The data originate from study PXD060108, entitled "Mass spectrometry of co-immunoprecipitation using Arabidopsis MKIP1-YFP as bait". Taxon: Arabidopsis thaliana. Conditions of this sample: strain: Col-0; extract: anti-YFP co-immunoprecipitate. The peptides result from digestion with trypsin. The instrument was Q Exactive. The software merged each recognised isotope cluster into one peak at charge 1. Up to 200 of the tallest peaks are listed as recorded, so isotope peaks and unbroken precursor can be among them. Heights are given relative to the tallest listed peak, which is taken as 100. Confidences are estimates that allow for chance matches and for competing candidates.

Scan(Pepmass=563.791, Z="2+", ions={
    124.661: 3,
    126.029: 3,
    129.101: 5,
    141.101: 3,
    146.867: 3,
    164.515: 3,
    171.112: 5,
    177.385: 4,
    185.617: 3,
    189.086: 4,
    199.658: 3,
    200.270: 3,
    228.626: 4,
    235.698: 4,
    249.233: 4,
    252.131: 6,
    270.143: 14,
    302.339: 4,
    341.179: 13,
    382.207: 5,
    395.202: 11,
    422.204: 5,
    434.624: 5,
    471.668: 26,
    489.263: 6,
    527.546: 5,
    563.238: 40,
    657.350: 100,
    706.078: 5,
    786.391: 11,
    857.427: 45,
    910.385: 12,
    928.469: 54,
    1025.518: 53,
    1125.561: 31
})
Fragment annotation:
  489.263 y5
  657.350 y7 +PA
  786.391 y8 +E
  857.427 y9 +A
  928.469 y10 +A
  1025.518 y11 +P
  270.143 b3 +TPA
  341.179 b4 +A
  129.101 y1-H2O
  252.131 b3-H2O
  171.112 a2
  382.207 int. PAAAA
Peptide call: TPAAEPAAAAEK
Certainty: 0.99
Modifications: none | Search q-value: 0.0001 | Measured neutral mass: 1125.567 Da